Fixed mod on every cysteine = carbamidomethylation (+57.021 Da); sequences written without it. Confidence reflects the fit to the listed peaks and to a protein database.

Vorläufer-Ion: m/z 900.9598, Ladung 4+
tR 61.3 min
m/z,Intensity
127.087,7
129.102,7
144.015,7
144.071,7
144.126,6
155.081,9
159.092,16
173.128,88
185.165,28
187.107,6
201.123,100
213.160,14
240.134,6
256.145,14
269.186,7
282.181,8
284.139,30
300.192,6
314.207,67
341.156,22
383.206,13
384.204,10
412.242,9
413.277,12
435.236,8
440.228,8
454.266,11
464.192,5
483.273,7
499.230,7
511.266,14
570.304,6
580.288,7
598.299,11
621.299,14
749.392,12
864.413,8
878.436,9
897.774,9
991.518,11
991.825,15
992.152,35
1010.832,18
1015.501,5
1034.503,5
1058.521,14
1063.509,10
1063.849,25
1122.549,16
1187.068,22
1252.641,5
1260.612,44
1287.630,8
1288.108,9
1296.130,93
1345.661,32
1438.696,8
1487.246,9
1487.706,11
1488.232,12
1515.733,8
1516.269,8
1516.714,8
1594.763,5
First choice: unidentified
Observed mass: 3599.810 Da

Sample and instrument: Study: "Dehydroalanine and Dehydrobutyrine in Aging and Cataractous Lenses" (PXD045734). The sample was taken from Homo sapiens. Sample details: material: lens fiber cells; extract: urea-insoluble fraction; lens region: outer nucleus. The proteins underwent trypsin digestion. Instrument: Q Exactive, HCD.